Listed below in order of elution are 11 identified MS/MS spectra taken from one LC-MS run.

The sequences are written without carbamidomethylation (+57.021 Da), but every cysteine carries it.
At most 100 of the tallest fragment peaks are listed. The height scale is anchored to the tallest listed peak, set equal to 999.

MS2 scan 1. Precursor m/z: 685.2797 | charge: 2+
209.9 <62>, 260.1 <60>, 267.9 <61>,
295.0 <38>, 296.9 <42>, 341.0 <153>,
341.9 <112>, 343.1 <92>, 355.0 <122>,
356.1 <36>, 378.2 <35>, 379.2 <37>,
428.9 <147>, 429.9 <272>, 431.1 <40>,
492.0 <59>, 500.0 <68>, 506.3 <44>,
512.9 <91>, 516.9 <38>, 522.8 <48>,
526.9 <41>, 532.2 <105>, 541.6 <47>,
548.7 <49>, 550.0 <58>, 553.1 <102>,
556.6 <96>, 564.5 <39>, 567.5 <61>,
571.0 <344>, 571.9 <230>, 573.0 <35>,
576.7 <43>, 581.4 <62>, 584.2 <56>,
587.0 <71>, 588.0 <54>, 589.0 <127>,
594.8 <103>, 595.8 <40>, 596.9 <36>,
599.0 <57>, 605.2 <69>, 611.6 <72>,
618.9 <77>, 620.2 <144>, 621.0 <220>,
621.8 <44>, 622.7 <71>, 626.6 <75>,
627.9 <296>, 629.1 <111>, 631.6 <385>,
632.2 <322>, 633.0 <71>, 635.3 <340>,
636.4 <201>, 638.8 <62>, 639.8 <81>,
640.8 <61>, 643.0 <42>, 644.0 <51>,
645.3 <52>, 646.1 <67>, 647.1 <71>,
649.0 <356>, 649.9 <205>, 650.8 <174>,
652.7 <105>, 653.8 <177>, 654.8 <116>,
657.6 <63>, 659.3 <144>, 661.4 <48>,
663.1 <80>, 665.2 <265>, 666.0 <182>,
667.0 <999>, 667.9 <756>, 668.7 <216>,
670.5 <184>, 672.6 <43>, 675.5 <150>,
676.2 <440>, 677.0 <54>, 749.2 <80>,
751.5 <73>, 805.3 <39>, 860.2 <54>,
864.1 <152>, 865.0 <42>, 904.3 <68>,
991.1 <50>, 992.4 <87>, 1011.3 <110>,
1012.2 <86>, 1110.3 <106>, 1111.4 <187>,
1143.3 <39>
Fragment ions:
| m/z | ion |
|---|---|
| 378.2 | y3 |
| 635.3 | y5 |
| 749.2 | y6 |
| 1011.3 | y8 |
| 1110.3 | y9 |
| 260.1 | b2 |
| 621.0 | b5 |
| 341.0 | b3-18 |
| 864.1 | y7 or b7 |
| 676.2 | p-18^2 |
| 1012.2 | y8+i |
Peptide: VCVM(ox)DNEQCAK
Reliability: probable
Theoretical neutral mass: 1368.5472 Da | Residues the ladder does not order: V1-C2, M4-D5, E7-Q8, C9-K11

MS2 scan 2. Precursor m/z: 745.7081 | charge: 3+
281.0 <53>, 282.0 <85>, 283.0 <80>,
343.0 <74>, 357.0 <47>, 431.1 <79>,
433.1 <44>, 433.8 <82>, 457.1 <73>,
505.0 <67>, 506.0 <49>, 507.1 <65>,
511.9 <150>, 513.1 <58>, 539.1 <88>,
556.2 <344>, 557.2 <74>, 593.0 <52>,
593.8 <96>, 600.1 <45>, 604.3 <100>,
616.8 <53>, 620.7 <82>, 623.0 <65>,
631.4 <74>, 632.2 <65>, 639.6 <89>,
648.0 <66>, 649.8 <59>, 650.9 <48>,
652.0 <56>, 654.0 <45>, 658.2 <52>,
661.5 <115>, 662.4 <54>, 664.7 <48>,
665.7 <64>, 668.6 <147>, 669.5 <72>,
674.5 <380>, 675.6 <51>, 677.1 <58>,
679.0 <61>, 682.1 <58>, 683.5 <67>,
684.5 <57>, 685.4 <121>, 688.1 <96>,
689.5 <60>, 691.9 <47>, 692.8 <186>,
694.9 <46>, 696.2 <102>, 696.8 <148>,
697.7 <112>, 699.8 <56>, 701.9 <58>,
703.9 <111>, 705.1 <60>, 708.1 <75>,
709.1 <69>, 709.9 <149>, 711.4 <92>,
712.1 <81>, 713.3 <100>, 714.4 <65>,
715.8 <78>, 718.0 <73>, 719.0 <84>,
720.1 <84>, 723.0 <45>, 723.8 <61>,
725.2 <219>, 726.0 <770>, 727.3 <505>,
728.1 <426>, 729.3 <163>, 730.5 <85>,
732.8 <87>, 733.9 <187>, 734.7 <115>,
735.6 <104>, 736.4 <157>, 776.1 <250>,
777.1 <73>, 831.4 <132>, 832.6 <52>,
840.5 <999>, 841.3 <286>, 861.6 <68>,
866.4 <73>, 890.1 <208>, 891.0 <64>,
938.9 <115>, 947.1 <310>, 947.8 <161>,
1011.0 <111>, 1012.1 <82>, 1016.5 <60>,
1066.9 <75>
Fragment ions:
| m/z | ion |
|---|---|
| 866.4 | y8 |
| 433.8 | y8^2 |
| 604.3 | y11^2 |
| 696.8 | y13^2 |
| 776.1 | y15^2 |
| 840.5 | y16^2 |
| 890.1 | y17^2 |
| 593.8 | y17^3 |
| 947.1 | y18^2 |
| 1011.0 | y19^2 |
| 674.5 | y19^3 |
| 457.1 | b4 |
| 556.2 | b5 |
| 733.9 | b14^2 |
| 511.9 | y9^2 or y15-18^3 |
| 685.4 | b6 or b13^2 |
| 557.2 | b5+i |
Peptide: DVQNVETGNANARPEVAPPTR
Reliability: confident
Theoretical neutral mass: 2234.1040 Da | Residues the ladder does not order: D1-V2, T7-G8, N9-A10, N11-R13, E15-R21

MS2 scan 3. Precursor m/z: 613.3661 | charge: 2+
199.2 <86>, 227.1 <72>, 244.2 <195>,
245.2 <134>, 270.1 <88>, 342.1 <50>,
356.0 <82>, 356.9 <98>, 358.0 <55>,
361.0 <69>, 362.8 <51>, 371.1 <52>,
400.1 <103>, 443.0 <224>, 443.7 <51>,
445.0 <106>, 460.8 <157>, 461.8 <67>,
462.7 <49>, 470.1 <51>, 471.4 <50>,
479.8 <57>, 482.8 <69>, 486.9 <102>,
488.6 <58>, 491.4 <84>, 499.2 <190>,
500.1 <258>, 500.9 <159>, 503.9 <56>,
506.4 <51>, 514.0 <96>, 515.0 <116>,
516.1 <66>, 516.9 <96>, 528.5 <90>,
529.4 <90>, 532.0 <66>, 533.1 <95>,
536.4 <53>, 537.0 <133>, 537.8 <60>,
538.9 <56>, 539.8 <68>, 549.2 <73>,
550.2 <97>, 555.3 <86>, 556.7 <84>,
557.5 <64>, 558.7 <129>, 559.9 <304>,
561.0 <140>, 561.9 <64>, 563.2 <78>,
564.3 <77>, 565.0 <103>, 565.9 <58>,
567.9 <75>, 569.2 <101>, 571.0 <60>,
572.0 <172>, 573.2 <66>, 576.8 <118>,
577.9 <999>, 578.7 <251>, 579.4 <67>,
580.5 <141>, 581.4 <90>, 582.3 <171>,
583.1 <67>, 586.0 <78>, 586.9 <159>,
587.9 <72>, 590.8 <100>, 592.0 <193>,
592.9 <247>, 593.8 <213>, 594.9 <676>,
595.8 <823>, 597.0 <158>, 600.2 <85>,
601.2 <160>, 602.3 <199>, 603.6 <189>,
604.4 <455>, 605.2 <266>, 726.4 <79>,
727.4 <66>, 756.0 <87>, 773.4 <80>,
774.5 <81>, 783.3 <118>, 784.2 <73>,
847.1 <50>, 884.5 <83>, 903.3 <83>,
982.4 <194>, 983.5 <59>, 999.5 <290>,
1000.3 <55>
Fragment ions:
| m/z | ion |
|---|---|
| 244.2 | y2 |
| 400.1 | y3 |
| 499.2 | y4 |
| 726.4 | y6 |
| 783.3 | y7 |
| 884.5 | y8 |
| 999.5 | y9 |
| 556.7 | y10^2 |
| 342.1 | b3 |
| 443.0 | b4 |
| 500.1 | b5 |
| 199.2 | a2 |
| 982.4 | b9 or y9-17 |
| 604.4 | p-18^2 |
| 784.2 | y7+i |
| 1000.3 | y9+i |
Peptide: LIDTGNIVRPK
Reliability: confident
Theoretical neutral mass: 1224.7190 Da | Residues the ladder does not order: N6-I7, P10-K11

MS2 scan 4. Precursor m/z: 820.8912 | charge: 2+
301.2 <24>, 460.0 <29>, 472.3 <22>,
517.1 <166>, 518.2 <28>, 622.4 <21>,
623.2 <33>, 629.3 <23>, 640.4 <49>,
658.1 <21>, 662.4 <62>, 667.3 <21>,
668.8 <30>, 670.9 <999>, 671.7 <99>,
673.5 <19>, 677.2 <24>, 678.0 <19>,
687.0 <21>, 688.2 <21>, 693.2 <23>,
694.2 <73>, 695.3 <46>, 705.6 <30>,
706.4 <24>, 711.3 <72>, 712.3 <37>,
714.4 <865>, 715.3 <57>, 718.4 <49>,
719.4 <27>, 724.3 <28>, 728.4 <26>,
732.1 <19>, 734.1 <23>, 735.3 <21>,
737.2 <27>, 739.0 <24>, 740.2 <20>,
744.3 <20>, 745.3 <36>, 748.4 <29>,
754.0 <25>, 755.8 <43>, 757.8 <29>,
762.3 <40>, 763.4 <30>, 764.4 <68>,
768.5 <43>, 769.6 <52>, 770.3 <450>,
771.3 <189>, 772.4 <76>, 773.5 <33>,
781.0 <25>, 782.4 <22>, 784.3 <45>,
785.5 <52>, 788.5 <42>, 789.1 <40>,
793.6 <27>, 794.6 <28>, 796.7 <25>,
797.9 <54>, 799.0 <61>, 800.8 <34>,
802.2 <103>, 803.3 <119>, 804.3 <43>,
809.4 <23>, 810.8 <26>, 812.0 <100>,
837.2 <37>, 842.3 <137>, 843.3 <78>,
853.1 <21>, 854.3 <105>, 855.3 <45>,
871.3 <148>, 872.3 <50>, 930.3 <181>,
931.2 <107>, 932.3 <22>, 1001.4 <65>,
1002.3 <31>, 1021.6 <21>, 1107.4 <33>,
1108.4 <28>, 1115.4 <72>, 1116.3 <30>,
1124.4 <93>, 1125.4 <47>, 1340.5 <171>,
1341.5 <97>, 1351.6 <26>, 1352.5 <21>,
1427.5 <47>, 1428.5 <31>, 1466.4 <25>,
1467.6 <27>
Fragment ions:
| m/z | ion |
|---|---|
| 517.1 | y4 |
| 770.3 | y7 |
| 930.3 | y8 |
| 1001.4 | y9 |
| 1115.4 | y10 |
| 1340.5 | y12 |
| 670.9 | y12^2 |
| 1427.5 | y13 |
| 714.4 | y13^2 |
| 301.2 | b3 |
| 711.3 | b7 |
| 871.3 | b8 |
| 1124.4 | b11 |
| 1351.6 | b13 |
| 623.2 | b6-17 |
| 693.2 | b7-18 |
| 694.2 | b7-17 |
| 854.3 | b8-17 |
| 1107.4 | b11-17 |
| 812.0 | p-18^2 |
| 518.2 | y4+i |
| 712.3 | b7+i |
| 771.3 | y7+i |
| 855.3 | b8-17+i |
| 872.3 | b8+i |
| 931.2 | y8+i |
| 1002.3 | y9+i |
| 1108.4 | b11-17+i |
| 1116.3 | y10+i |
| 1125.4 | b11+i |
| 1341.5 | y12+i |
| 1352.5 | b13+i |
| 1428.5 | y13+i |
Peptide: NVSPQNACPGVNIDR
Reliability: confident
Theoretical neutral mass: 1639.7737 Da | Residues the ladder does not order: N1-V2, P4-Q5, P9-V11, N12-I13, D14-R15

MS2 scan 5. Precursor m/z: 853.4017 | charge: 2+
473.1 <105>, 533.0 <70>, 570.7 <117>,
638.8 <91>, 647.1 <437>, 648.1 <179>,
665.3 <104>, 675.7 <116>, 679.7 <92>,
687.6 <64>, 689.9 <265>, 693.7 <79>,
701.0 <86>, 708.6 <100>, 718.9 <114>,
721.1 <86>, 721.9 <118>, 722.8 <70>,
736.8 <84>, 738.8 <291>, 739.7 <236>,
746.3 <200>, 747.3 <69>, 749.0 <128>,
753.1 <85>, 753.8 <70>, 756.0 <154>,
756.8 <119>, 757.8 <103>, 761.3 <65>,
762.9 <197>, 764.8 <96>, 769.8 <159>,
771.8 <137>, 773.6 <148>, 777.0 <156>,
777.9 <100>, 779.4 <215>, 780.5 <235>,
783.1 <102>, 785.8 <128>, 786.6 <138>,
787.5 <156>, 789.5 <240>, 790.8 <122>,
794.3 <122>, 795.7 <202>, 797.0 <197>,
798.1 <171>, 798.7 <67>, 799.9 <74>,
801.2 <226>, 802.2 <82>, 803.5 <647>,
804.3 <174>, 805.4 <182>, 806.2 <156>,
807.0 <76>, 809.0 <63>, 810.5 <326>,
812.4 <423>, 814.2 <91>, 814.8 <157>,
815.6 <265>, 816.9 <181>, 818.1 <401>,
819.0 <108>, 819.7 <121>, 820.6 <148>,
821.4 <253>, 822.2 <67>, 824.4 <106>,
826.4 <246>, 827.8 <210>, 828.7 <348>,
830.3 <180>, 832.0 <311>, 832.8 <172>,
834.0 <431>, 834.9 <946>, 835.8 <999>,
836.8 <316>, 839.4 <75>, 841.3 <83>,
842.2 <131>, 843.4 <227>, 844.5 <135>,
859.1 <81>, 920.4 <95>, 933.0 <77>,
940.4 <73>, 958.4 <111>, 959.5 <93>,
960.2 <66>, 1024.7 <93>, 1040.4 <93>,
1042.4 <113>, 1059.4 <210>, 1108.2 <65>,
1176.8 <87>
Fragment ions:
| m/z | ion |
|---|---|
| 746.3 | y7 |
| 958.4 | y9 |
| 960.2 | b9 |
| 940.4 | y9-18 |
| 647.1 | b6 or y6 |
| 1042.4 | b10-17 or y10-17 |
| 1059.4 | b10 or y10 |
| 747.3 | y7+i |
Peptide: SNNEDSTVLVGDVSNR
Reliability: probable
Theoretical neutral mass: 1704.7915 Da | Residues the ladder does not order: S1-T7, V8-L9, V10-R16

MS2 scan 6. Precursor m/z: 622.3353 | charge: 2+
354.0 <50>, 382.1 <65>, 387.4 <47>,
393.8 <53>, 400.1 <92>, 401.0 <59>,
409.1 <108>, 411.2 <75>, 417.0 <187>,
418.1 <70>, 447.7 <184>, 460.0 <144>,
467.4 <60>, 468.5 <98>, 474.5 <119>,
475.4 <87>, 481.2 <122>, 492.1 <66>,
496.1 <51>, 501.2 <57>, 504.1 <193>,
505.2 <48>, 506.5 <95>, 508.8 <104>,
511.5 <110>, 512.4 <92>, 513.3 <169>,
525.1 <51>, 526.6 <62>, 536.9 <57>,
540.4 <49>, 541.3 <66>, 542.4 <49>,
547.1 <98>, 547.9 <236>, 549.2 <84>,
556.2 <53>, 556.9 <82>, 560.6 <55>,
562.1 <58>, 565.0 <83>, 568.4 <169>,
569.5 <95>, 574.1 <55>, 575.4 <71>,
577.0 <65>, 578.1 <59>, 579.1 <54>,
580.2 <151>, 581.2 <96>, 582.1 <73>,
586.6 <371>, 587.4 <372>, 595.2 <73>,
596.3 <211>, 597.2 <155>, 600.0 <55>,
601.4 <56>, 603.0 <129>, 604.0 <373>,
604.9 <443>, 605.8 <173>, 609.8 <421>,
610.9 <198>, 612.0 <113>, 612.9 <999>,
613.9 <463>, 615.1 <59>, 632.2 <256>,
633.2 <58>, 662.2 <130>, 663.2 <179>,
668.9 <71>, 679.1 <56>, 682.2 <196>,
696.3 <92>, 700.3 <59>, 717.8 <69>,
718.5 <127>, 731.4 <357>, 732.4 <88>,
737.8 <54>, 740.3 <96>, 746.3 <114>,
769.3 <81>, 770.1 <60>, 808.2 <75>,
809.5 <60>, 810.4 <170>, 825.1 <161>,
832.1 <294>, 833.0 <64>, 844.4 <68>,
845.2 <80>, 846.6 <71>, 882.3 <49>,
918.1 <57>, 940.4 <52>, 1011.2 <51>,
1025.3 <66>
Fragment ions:
| m/z | ion |
|---|---|
| 417.0 | y3 |
| 504.1 | y4 |
| 632.2 | y5 |
| 731.4 | y6 |
| 844.4 | y7 |
| 400.1 | b4 |
| 513.3 | b5 |
| 740.3 | b7 |
| 940.4 | b9 |
| 382.1 | b4-18 |
| 496.1 | b5-17 |
| 595.2 | b6-17 |
| 612.9 | p-18^2 |
| 418.1 | y3+i |
| 505.2 | y4+i |
| 633.2 | y5+i |
| 732.4 | y6+i |
Peptide: LGNDLVQSIER
Reliability: confident
Theoretical neutral mass: 1242.6568 Da | Residues the ladder does not order: L1-D4, E10-R11

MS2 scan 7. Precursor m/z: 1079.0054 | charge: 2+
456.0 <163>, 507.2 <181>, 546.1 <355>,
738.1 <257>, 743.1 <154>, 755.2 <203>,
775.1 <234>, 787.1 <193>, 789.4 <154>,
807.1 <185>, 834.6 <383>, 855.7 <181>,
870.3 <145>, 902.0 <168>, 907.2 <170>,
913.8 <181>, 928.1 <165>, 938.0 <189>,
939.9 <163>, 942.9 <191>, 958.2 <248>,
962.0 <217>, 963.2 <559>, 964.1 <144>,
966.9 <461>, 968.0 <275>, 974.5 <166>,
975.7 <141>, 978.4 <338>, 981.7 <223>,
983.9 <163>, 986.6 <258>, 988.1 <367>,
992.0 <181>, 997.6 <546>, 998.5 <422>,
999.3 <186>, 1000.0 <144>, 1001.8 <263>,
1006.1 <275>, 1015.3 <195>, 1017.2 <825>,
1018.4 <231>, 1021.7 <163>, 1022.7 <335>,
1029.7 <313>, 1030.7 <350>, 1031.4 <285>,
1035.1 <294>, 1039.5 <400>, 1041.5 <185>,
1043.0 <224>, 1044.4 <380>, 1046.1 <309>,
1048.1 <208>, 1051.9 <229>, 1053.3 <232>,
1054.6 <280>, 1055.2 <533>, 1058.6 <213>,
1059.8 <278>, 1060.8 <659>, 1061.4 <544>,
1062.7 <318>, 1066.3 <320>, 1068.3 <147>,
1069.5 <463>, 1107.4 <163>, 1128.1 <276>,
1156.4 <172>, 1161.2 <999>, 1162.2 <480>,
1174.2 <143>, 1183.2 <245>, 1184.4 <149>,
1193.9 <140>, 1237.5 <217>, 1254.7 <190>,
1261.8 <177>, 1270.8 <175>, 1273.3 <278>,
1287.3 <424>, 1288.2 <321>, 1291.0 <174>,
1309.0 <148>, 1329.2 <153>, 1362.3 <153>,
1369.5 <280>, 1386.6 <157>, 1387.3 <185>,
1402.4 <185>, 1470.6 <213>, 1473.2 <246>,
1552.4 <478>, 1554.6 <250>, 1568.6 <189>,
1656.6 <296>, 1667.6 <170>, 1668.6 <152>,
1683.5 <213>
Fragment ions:
| m/z | ion |
|---|---|
| 997.6 | y9 |
| 1254.7 | y12 |
| 1470.6 | y14 |
| 1000.0 | y19^2 |
| 974.5 | b10 |
| 1402.4 | b14 |
| 998.5 | y9+i |
Peptide: TGNEVDATDADAQNPIAAIDR
Reliability: probable
Theoretical neutral mass: 2155.9982 Da | Residues the ladder does not order: T1-G2, N3-A7, T8-D9, D11-A12, Q13-N14, P15-R21

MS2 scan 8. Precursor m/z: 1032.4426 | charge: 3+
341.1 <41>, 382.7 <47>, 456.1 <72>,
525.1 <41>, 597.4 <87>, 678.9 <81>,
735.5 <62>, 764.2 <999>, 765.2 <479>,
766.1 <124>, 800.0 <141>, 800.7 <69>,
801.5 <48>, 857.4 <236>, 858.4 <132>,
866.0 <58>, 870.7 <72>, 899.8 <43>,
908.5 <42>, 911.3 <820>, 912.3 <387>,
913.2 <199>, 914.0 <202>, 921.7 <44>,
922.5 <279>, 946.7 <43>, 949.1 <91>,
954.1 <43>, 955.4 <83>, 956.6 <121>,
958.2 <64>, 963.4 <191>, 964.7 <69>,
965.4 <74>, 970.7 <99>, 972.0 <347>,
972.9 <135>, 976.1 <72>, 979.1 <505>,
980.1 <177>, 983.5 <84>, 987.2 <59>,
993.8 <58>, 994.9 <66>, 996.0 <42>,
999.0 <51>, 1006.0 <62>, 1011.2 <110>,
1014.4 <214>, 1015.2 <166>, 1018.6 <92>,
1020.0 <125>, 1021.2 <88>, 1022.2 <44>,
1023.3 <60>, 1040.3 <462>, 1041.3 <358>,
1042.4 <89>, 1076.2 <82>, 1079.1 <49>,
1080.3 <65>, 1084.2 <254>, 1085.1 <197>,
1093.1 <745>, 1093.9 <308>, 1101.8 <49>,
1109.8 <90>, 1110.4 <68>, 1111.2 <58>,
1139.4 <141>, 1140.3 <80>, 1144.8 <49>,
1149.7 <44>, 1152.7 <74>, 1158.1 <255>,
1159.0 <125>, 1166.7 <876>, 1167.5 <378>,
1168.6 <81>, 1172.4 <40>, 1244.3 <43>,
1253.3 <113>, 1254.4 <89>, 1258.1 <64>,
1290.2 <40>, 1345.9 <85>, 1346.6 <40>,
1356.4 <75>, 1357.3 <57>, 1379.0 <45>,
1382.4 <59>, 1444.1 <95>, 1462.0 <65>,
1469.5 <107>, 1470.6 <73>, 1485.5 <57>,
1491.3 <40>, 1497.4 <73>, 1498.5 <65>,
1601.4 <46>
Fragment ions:
| m/z | ion |
|---|---|
| 764.2 | y6 |
| 382.7 | y6^2 |
| 911.3 | y7 |
| 456.1 | y7^2 |
| 1040.3 | y8 |
| 1139.4 | y9 |
| 1253.3 | y10 |
| 1382.4 | y11 |
| 1497.4 | y12 |
| 525.1 | b5 |
| 597.4 | b10^2 |
| 1356.4 | b11 |
| 678.9 | b11^2 |
| 1469.5 | b12 |
| 735.5 | b12^2 |
| 800.0 | b13^2 |
| 857.4 | b14^2 |
| 979.1 | b16^2 |
| 1093.1 | b18^2 |
| 1166.7 | b19^2 |
| 1345.9 | b22^2 |
| 765.2 | y6+i |
| 912.3 | y7+i |
| 1041.3 | y8+i |
| 1140.3 | y9+i |
| 1254.4 | y10+i |
| 1357.3 | b11+i |
| 1470.6 | b12+i |
| 1498.5 | y12+i |
Peptide: IPENALECHEYIEDENVEFPTCCAR
Reliability: confident
Theoretical neutral mass: 3094.3107 Da | Residues the ladder does not order: I1-A5, L6-E10, P20-C22, C23-R25

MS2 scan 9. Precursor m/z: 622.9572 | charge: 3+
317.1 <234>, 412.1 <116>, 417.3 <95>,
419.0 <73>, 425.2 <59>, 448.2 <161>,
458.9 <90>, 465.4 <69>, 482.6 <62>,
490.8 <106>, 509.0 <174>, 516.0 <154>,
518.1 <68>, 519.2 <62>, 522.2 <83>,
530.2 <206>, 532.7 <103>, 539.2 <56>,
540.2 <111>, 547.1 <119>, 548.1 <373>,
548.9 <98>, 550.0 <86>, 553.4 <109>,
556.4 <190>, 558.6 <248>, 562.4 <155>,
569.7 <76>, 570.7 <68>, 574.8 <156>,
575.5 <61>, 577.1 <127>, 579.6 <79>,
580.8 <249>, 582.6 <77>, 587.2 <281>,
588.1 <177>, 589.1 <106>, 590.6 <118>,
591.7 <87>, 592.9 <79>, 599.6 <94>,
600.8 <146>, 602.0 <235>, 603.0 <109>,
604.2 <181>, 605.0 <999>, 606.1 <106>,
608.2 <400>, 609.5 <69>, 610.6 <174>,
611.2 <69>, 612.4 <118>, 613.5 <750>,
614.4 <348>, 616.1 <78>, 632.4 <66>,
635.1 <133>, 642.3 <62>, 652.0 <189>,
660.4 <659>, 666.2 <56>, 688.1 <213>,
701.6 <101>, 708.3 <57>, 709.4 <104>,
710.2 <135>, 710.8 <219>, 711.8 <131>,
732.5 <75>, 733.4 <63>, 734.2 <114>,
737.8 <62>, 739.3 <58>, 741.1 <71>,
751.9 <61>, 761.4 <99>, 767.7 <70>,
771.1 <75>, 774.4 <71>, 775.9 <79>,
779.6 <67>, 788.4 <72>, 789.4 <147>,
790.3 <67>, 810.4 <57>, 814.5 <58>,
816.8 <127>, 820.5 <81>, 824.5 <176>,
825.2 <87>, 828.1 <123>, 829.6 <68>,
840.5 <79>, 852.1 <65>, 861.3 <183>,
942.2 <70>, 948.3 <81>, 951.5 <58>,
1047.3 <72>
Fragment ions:
| m/z | ion |
|---|---|
| 317.1 | y3 |
| 448.2 | y4 |
| 482.6 | y8^2 |
| 547.1 | y9^2 |
| 660.4 | y11^2 |
| 548.1 | b5 |
| 774.4 | b7 |
| 580.8 | b10^2 |
| 530.2 | b5-18 |
| 710.8 | y12^2 or b12^2 |
Peptide: FADLTPEEQEQMMGLK
Reliability: confident
Theoretical neutral mass: 1865.8539 Da | Residues the ladder does not order: F1-T5, P6-E7, Q9-E10, Q11-M12, G14-K16

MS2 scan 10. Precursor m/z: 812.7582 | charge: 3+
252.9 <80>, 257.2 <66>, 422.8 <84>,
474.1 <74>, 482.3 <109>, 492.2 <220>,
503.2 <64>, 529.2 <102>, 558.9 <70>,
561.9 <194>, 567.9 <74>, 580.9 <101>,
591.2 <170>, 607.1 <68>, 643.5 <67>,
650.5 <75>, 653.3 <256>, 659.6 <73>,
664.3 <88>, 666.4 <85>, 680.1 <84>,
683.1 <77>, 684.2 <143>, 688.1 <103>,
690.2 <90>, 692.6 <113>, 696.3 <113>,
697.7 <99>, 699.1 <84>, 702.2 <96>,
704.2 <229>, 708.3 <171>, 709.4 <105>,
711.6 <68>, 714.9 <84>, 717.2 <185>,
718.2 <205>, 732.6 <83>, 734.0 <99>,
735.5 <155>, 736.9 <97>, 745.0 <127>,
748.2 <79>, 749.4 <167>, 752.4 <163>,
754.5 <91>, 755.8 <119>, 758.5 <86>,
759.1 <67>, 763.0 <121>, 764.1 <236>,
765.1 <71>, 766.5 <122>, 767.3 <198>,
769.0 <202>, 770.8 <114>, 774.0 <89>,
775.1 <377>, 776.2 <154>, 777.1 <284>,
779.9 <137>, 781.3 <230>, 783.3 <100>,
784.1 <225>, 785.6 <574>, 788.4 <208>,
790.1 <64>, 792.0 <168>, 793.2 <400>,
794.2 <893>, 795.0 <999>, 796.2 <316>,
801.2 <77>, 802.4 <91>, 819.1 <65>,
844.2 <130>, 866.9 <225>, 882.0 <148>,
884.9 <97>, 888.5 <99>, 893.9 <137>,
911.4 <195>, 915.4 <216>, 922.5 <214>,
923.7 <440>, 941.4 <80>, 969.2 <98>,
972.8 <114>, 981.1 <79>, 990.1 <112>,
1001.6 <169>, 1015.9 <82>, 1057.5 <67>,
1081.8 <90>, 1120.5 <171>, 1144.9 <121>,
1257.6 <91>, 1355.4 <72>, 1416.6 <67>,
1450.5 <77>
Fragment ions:
| m/z | ion |
|---|---|
| 492.2 | y4 |
| 591.2 | y5 |
| 704.2 | y6 |
| 775.1 | y7 |
| 922.5 | y8 |
| 690.2 | y12^2 |
| 717.2 | b7 |
| 788.4 | b8 |
| 1057.5 | b11 |
| 529.2 | b11^2 |
| 708.3 | b14^2 |
| 866.9 | b17^2 |
| 923.7 | b18^2 |
| 941.4 | b10-17 |
| 776.2 | y7+i |
Peptide: AVAFLNTAGLVDDQVFAIVTDEK
Reliability: probable
Theoretical neutral mass: 2435.2584 Da | Residues the ladder does not order: A1-T7, G9-V11, D12-Q14, T20-K23

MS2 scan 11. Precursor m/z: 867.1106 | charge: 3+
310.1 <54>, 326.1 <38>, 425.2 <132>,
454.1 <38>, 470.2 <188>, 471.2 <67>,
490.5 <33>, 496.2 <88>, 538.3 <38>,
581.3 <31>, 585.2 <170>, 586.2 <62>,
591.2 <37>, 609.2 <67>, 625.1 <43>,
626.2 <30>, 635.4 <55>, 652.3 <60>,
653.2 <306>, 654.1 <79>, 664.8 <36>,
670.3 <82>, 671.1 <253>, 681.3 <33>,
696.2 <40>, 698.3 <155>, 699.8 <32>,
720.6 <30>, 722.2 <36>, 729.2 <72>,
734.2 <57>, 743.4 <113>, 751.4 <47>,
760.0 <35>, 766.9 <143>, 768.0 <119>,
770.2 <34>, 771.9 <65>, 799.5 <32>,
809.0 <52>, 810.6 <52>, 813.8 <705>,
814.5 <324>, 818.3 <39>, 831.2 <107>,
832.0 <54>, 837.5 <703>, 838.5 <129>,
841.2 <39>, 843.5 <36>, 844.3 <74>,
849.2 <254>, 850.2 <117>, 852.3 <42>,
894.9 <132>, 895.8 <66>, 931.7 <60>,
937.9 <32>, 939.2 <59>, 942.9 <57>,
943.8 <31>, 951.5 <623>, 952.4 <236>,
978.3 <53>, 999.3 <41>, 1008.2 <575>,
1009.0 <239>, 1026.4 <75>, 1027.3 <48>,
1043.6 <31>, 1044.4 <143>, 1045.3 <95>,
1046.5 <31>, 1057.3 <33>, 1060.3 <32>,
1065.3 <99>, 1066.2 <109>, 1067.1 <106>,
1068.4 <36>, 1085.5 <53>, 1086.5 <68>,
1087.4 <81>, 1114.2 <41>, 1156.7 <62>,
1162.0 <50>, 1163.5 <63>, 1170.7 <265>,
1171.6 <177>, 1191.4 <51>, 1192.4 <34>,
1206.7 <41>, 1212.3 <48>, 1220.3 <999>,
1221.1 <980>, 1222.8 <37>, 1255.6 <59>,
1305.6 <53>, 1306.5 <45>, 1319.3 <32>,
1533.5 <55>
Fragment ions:
| m/z | ion |
|---|---|
| 470.2 | y5 |
| 585.2 | y6 |
| 698.3 | y7 |
| 729.2 | b7 |
| 844.3 | b8 |
| 1044.4 | b10 |
| 1191.4 | b11 |
| 1305.6 | b12 |
| 653.2 | b12^2 |
| 766.9 | b14^2 |
| 831.2 | b15^2 |
| 894.9 | b16^2 |
| 951.5 | b17^2 |
| 1008.2 | b18^2 |
| 1065.3 | b19^2 |
| 1170.7 | b21^2 |
| 1220.3 | b22^2 |
| 1026.4 | b10-18 |
| 471.2 | y5+i |
| 586.2 | y6+i |
| 1045.3 | b10+i |
| 1192.4 | b11+i |
| 1306.5 | b12+i |
Peptide: INAEDSVDSIFNQVQQILDPLVAA
Reliability: probable
Theoretical neutral mass: 2598.3177 Da | Residues the ladder does not order: I1-V7, S9-I10, Q13-V14, P20-L21

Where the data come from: Sample origin: Pieris rapae rapae. Sample details: health: wild-caught adult male. Digestion of the proteins employed trypsin. The instrument was Orbitrap Fusion Lumos, and the fragmentation method was CID. MS2 resolution: low (0.5 m/z tolerance).